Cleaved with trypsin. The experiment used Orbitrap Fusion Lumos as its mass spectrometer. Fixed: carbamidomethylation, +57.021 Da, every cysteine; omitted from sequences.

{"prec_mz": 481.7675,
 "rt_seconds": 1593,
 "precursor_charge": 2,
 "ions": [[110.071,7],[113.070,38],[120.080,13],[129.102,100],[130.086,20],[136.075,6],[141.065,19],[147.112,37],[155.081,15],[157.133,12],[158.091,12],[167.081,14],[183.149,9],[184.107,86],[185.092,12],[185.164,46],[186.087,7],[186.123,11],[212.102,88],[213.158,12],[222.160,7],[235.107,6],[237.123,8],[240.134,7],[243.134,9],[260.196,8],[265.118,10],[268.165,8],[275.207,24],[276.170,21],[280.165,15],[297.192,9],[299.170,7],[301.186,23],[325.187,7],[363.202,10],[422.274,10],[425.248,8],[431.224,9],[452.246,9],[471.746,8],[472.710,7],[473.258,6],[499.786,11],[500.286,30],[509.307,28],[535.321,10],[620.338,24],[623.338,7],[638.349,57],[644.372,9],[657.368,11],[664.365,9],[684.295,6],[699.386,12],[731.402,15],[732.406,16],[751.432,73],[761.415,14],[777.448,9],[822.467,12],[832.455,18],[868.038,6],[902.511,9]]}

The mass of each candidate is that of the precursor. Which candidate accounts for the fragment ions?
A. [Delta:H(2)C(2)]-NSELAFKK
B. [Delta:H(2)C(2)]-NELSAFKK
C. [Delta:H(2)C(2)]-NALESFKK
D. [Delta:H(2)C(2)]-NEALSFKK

C

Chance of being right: 0.90
Annotated peaks:
* 129.102 = y1-H2O
* 212.102 = b2
* 184.107 = a2
* 751.432 = y6
* 638.349 = y5
* 113.070 = a1
* 147.112 = y1
* 509.307 = y4
* 275.207 = y2
* 620.338 = y5-H2O
* 276.170 = int. FK
* 130.086 = y1-NH3
* 141.065 = b1
* 120.080 = Imm-F
* 822.467 = y7
* 422.274 = y3
* 363.202 = int. SFK
* 243.134 = int. LE
* 297.192 = a3
* 325.187 = b3
* 235.107 = int. SF
* 473.258 = precursor-NH3 2+